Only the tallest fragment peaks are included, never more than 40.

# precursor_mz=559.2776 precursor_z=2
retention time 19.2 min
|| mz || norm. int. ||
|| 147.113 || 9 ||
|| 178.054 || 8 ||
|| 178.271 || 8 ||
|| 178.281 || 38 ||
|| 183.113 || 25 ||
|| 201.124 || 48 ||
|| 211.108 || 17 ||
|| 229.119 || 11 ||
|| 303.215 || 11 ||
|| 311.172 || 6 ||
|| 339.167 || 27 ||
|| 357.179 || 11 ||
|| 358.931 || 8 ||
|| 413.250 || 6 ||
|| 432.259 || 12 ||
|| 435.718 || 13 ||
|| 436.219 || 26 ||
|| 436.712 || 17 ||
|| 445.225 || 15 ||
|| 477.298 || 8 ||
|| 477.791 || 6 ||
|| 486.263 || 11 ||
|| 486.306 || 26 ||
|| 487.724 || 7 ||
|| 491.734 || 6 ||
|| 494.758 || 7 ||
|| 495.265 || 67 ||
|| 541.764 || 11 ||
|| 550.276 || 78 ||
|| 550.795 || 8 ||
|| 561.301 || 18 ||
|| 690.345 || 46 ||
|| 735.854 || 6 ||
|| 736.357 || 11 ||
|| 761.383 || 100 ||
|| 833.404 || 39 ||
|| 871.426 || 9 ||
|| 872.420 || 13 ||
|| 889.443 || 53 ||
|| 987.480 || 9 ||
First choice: EVQAEEERK [0.99]
PTMs: none
Chemical formula: C45H76N14O19
Monoisotopic mass: 1116.5411 Da
Precursor mass error: -0.4 ppm
Cleavages seen: 8 of 8
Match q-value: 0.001
Specificity: one end was not made by the enzyme
Assigned peaks: 147.11 y1 | 201.12 a2 | 211.11 b2-H2O | 229.12 b2 | 303.22 y2 | 339.17 b3-H2O | 357.18 b3 | 432.26 y3 | 436.22 y7-H2O²⁺ | 436.71 y7-NH3²⁺ | 445.23 y7²⁺ | 494.76 y8²⁺ | 550.28 p-H2O²⁺ | 561.30 y4 | 690.35 y5 | 761.38 y6 | 871.43 y7-H2O | 872.42 y7-NH3 | 889.44 y7

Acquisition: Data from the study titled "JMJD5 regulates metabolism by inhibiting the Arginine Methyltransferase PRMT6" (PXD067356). The study's record names Homo sapiens and Mus musculus. Experimental condition: genotype: JMJD5 wild type. Digestion protease: trypsin. Measured on Orbitrap Fusion Lumos (HCD).